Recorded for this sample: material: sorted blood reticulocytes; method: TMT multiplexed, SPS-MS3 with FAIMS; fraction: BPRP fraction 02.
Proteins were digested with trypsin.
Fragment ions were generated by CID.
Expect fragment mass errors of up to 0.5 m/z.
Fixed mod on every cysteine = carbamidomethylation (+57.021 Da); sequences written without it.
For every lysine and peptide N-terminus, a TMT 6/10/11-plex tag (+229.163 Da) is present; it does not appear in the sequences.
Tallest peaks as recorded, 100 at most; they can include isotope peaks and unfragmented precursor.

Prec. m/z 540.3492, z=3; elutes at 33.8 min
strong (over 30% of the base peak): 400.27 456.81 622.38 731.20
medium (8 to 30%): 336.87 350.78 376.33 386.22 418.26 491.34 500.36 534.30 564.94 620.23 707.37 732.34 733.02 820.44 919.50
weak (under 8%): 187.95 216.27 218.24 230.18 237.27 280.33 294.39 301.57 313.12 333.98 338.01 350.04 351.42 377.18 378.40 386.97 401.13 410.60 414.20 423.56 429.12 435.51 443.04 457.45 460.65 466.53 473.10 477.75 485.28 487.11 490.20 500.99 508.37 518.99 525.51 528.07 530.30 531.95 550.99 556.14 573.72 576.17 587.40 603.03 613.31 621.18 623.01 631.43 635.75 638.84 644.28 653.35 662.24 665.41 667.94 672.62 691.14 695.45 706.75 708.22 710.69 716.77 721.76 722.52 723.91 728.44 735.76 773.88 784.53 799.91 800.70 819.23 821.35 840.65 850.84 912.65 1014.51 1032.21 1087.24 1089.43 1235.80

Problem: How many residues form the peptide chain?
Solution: 8 residues.

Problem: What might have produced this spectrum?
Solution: KIVLSEDK (firm)

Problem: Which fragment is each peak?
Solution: 294.39 [b1++], 350.78 [b2++], 376.33 [y1], 377.18 [y1 iso1], 400.27 [b3++], 456.81 [b4++], 491.34 [y2], 500.36 [b5++], 534.30 [precursor-H2O+++], 564.94 [b6++], 587.40 [b1], 620.23 [y3], 621.18 [y3 iso1], 622.38 [b7++], 707.37 [y4], 708.22 [y4 iso1], 820.44 [y5], 821.35 [y5 iso1], 919.50 [y6]

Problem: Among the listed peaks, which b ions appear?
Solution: b1, b2, b3, b4, b5, b6 and b7.